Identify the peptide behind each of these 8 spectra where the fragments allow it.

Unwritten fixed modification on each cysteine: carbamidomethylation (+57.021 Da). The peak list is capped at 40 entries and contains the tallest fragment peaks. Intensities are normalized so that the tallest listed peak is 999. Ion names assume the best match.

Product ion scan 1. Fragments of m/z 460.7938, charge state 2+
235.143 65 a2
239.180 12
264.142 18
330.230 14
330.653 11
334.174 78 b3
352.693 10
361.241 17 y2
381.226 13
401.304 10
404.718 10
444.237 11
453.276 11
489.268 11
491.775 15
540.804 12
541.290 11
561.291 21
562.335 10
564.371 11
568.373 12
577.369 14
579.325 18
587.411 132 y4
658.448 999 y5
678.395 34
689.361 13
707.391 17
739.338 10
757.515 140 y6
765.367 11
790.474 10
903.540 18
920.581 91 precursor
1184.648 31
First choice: YVALLK[+86.0368]K
Certainty: uncertain
Close rivals: YVALLKK[+86.0368] - outside chance
Neutral mass: 919.573 Da

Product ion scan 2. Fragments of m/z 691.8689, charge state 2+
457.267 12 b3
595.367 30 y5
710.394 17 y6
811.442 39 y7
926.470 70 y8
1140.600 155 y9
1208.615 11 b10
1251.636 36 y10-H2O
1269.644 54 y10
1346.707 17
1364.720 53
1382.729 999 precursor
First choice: IEK[+86.0368]DTDGHLIR
Certainty: probable
Molecular formula: C59H99N17O21
Theoretical neutral mass: 1381.7201 Da
Neutral mass: 1381.723 Da

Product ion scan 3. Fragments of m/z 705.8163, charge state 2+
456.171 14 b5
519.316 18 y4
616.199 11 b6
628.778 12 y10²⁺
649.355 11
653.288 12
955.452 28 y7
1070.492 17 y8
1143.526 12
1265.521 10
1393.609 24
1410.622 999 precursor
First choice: GPDADCFEK[+86.0368]ASK
Certainty: outside chance
Neutral mass: 1409.618 Da

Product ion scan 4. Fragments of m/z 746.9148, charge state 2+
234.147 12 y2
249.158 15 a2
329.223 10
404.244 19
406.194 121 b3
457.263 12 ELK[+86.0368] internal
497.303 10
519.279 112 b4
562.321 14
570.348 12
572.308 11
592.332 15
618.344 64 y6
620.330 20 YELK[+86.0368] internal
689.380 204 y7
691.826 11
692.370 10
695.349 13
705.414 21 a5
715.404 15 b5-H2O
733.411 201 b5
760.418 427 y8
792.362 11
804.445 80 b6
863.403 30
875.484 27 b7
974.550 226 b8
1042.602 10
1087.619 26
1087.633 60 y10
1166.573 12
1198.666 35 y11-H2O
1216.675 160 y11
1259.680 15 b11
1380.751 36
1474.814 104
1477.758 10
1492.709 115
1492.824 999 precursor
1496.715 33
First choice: LYELK[+86.0368]AAVDGLSK
Certainty: probable
Molecular formula: C68H113N15O22
Theoretical neutral mass: 1491.8185 Da
Neutral mass: 1491.815 Da

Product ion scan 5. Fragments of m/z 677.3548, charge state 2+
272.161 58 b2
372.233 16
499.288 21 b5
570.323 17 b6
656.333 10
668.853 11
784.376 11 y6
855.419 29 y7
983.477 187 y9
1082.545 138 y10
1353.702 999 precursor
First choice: AK[+72.0211]VGAAEEELHK
Certainty: uncertain
Neutral mass: 1352.695 Da

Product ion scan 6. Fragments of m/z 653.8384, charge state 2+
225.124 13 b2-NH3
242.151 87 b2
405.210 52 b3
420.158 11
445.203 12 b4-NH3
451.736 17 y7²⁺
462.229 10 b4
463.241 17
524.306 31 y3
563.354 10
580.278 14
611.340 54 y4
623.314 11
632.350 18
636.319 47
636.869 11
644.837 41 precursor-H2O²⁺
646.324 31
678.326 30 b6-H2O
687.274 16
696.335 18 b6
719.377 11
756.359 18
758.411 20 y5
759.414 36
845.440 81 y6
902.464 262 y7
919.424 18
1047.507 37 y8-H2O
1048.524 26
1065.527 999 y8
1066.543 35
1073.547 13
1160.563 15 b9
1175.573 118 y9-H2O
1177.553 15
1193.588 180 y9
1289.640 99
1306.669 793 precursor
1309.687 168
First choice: IQYGSFSYK[+86.0368]K
Certainty: probable
Molecular formula: C62H91N13O18
Theoretical neutral mass: 1305.6605 Da
Neutral mass: 1305.662 Da

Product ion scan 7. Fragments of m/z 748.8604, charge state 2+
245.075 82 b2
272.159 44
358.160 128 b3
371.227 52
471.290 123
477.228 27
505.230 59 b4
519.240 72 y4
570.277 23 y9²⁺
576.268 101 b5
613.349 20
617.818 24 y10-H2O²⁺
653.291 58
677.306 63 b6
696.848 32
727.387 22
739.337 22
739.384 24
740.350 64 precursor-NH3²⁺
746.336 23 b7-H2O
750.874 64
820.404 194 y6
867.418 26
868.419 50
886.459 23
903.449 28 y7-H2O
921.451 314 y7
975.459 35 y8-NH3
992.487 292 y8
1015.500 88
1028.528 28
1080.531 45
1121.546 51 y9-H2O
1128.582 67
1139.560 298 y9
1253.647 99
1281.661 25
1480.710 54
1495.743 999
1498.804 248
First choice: DEIFATSK[+86.0368]ENEK
Certainty: probable
Molecular formula: C64H101N15O26
Theoretical neutral mass: 1495.7042 Da
Neutral mass: 1495.706 Da

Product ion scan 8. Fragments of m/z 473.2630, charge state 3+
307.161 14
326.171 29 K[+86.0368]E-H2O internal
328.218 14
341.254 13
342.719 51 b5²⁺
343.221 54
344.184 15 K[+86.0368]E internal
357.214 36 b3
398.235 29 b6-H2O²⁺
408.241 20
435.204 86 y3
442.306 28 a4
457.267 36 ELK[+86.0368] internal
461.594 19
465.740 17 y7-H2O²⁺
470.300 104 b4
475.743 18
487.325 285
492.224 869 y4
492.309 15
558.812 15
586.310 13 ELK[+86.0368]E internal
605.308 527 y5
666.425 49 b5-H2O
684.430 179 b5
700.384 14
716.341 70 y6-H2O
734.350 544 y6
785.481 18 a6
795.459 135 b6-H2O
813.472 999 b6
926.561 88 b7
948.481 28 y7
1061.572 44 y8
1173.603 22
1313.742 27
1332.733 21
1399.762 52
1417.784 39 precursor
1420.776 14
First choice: KVELK[+86.0368]ELGEMR
Certainty: probable
Molecular formula: C61H108N16O20S
Theoretical neutral mass: 1416.7647 Da
Neutral mass: 1416.767 Da

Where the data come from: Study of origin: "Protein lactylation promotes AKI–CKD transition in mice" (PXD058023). The specimen is from Mus musculus. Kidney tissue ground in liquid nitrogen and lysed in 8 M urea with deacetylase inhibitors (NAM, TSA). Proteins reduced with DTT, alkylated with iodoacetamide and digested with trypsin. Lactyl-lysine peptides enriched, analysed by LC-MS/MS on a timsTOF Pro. Digest: trypsin. Tandem mass spectra were obtained on timsTOF Pro. Fragment peaks have been charge-reduced to 1+ wherever their charge could be determined.